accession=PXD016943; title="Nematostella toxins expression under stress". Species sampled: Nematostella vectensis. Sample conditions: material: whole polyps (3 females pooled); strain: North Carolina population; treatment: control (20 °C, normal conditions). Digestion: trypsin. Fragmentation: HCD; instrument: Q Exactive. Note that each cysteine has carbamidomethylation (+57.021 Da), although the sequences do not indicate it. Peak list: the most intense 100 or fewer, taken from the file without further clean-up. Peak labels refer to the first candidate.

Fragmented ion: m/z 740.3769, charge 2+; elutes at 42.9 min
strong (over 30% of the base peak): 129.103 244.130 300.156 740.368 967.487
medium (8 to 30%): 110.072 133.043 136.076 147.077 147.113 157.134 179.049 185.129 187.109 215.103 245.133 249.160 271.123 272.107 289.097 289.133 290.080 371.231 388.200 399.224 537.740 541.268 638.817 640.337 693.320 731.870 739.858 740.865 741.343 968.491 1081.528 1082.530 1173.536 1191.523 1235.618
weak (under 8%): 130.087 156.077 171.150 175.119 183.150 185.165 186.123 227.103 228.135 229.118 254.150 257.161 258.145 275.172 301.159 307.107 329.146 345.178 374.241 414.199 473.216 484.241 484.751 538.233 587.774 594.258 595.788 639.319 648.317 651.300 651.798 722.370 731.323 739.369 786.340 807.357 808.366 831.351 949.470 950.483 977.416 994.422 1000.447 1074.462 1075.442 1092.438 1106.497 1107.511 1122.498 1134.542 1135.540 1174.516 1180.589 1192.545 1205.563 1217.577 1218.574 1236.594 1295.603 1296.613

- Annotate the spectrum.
  y1 147.113; y2 275.172; y3 374.241; y5 640.337; y8 967.487; y8^2 484.241; y9 1081.528; y9^2 541.268; y10 1180.589; y11 1295.603; y11^2 648.317; b2 185.129; b3 300.156; b4 399.224; b10 1106.497; b11 1205.563; y1-18 129.103; y1-17 130.087; y2-18 257.161; y2-17 258.145; y8-18 949.470; a2 157.134; a4 371.231; parent-17^2 731.870; internal DVN 329.146; internal PTEHEV 693.320; Imm-H 110.072; b3 13C 301.159; y8 13C 968.491; y9 13C 1082.530; y11 13C 1296.613

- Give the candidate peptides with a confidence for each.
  {"ALDVNPTEHEVQK": "90%"}